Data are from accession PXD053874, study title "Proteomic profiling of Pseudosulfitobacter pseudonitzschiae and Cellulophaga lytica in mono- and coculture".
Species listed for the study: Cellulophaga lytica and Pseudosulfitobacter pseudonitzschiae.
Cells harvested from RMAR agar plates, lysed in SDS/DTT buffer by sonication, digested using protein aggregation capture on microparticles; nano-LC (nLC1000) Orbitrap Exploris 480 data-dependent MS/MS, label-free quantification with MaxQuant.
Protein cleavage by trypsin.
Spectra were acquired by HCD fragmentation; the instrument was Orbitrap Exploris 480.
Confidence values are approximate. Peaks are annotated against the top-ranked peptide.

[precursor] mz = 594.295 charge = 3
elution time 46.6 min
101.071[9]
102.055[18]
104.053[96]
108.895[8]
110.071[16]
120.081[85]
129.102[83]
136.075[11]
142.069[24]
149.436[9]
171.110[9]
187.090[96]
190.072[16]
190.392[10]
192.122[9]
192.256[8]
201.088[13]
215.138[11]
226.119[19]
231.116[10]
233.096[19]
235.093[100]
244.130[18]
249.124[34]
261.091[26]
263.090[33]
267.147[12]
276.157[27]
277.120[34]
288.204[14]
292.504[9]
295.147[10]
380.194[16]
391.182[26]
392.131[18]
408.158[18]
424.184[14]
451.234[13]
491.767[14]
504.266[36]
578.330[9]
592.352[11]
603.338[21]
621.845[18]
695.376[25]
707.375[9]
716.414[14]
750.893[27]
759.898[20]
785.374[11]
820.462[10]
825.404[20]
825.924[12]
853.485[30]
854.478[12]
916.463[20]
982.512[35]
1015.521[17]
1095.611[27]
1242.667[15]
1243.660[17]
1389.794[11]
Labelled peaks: 276.16: y2; 391.18: y3; 504.27: y4; 603.34: y5; 716.41: y6; 853.49: y7; 982.51: y8; 491.77: y8++; 1095.61: y9; 1242.67: y10; 621.85: y10++; 695.38: y11++; 759.90: y12++; 825.40: y13++; 263.09: b2; 392.13: b3; 187.09: y3-H2O++; 750.89: y12-H2O++; 235.09: a2; 233.10: internal ME-CO; 244.13: internal DK; 249.12: internal EF-CO; 261.09: internal ME; 267.15: internal FF-CO; 277.12: internal EF; 295.15: internal FF; 380.19: internal IEH; 408.16: internal MEF; 102.06: E immonium; 104.05: M immonium; 110.07: H immonium; 120.08: F immonium; 1243.66: y10 M+1
Candidate: MMEFFIEHLVLDKE [confident, 99%]
Chemical formula: C82H125N17O23S2
Calculated monoisotopic mass: 1779.8576 Da
Explained intensity: 71%
Backbone bonds with an ion: 12 of 13
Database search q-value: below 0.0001
From protein: Dipeptidyl-peptidase IV (Celly_3275, F0RF75)
Neutral mass: 1779.863 Da